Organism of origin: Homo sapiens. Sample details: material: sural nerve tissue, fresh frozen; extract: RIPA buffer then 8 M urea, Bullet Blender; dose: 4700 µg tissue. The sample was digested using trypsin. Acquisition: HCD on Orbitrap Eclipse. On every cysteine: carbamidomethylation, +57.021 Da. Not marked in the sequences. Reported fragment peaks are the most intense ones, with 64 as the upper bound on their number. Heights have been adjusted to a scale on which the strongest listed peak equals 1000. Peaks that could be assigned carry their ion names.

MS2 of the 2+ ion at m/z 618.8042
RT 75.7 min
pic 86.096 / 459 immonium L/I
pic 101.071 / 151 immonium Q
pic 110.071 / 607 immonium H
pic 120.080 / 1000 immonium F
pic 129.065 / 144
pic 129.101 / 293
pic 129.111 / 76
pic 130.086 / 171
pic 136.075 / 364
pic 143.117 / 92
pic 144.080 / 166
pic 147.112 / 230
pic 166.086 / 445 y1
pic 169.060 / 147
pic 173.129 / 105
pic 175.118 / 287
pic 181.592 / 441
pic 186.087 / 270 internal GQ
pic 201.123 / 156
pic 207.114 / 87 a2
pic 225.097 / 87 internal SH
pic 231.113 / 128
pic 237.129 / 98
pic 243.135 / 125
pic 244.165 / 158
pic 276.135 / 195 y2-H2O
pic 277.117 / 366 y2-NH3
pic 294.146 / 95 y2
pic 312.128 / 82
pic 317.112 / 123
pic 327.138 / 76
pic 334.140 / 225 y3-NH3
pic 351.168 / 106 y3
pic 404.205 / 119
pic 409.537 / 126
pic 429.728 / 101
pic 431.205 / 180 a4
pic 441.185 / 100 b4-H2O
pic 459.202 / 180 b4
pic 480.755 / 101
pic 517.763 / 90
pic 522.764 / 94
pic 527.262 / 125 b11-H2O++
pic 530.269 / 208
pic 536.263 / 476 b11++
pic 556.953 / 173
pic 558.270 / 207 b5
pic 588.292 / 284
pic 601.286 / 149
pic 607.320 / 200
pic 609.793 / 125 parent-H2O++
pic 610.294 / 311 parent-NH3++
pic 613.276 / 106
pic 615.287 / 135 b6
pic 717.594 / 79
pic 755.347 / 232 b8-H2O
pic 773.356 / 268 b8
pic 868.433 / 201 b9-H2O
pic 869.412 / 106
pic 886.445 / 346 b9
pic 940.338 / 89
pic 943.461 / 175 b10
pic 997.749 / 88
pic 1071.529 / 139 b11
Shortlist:
#1 FSSHVGGTLGQF (confident)
Molecular formula: C56H81N15O17 | Error: +0.3 ppm | Explained intensity: 57% | Backbone bonds with an ion: 7 of 11 | Organism: Homo sapiens | Observed mass: 1235.594 Da | Termini: one end was not made by the enzyme | Order not fixed by the main ion series: F1-H4, G7-T8